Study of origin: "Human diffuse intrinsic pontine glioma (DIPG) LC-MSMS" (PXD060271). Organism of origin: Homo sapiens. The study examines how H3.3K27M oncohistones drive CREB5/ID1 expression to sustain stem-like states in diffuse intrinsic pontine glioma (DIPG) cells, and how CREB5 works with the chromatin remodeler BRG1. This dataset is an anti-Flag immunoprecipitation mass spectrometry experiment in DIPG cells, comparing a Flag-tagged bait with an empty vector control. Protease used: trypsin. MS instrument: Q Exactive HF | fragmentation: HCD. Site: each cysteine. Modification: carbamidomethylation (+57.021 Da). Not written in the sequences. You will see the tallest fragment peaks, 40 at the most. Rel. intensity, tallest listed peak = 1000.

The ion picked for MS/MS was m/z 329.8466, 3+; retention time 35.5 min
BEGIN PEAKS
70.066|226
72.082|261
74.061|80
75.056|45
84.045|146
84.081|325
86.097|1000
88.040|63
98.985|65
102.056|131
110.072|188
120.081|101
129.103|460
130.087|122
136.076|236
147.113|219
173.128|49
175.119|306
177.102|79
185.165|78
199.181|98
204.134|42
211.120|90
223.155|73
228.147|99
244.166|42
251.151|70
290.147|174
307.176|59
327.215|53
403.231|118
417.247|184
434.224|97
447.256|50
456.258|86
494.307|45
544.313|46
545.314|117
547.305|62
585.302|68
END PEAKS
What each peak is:
m/z 72.08: Imm-V
m/z 84.05: Imm-E-H2O
m/z 86.10: Imm-L/I
m/z 88.04: Imm-D
m/z 102.06: Imm-E
m/z 175.12: y(1)
m/z 211.12: b(2)-NH3
m/z 228.15: b(2)
m/z 290.15: y(2)
m/z 327.22: b(3)
m/z 403.23: y(3)
m/z 456.26: b(4)
m/z 585.30: b(5)
What it could be: {"ARVEELDR": "99%"}
PTMs: none; Calculated monoisotopic mass: 986.5145 Da; Explained intensity: 44%; Bond coverage: 6 of 7; Source protein: Structural maintenance of chromosomes protein 3 (SMC3, Q9UQE7); Protein positions: 446-453; Precursor neutral mass: 986.518 Da; Order taken from the database: A1-R2